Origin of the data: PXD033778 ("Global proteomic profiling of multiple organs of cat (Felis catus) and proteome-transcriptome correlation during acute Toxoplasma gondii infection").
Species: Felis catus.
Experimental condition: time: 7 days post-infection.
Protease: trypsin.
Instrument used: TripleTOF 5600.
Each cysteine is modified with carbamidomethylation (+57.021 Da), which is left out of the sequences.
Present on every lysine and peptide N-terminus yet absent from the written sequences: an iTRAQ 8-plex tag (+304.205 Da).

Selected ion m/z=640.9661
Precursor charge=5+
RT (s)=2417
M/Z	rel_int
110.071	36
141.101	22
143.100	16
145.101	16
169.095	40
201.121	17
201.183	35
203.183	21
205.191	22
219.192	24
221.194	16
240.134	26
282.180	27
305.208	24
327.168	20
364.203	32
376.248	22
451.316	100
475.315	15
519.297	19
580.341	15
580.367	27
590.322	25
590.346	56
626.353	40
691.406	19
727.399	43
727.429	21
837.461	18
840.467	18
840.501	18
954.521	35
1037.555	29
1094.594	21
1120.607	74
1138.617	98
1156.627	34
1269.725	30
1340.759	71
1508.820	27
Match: AVDHINTTIAPALISSGLSVVEQEK (confident, 99%)
Modified residues: only the fixed ones
Chemical formula: C127[13C]14H238N36[15N]2O45
Precursor mass error: +0.9 ppm
Matched intensity: 71%
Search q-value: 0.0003
Taxon: Felis catus
Stretches of unproven order: P11-A12, L13-V21, E22-Q23
Peak assignments: 451.316 y1 | 1138.617 b8-H2O | 1340.759 b10 | 590.346 b3 | 727.399 b4 | 626.353 b9-H2O(2+) | 169.095 AP internal | 110.071 imm H | 954.521 b6 | 1156.627 b8 | 364.203 b4(2+) | 1269.725 b9 | 1037.555 b7-H2O | 580.367 y2 | 282.180 IAP internal | 1508.820 b12 | 240.134 APA internal | 141.101 AP-CO internal | 376.248 b1 | 691.406 y3-NH3 | 519.297 b7-H2O(2+) | 837.461 y4 | 840.501 b5 | 201.121 IS internal | 475.315 b2